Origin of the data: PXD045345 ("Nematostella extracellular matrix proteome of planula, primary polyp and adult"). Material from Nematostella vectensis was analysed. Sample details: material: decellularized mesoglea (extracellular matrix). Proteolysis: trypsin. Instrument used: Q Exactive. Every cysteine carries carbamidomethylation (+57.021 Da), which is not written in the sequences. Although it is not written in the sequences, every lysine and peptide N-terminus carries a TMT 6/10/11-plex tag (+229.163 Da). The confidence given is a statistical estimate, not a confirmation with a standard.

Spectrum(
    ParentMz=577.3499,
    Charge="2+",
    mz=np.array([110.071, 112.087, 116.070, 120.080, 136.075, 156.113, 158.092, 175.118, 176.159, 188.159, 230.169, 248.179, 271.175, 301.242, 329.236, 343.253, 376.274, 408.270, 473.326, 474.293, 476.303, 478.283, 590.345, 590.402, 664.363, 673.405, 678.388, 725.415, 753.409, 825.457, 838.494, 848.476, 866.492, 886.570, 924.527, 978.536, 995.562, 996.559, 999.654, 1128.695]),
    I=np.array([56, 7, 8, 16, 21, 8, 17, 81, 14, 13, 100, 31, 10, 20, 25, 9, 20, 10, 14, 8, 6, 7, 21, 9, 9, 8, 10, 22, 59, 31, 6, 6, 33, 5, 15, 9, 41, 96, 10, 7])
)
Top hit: VFGGYLLR - 99%
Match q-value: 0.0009
Source protein: HotDog ACOT-type domain-containing protein (NEMVEDRAFT_v1g181769, A7RTL6)
Species: Nematostella vectensis
Measured neutral mass: 1152.685 Da
Residues whose order the peaks leave open: none
Annotated peaks:
- 112.087: immonium R-NH3
- 120.080: immonium F
- 136.075: immonium Y
- 158.092: y1-NH3+
- 175.118: y1+
- 230.169: whole tag
- 271.175: y2-NH3+
- 301.242: a1+
- 329.236: b1+
- 476.303: b2+
- 590.345: b4+
- 678.388: y6+
- 725.415: a5+
- 753.409: b5+
- 825.457: y7+
- 838.494: a6+
- 848.476: b6-H2O+
- 866.492: b6+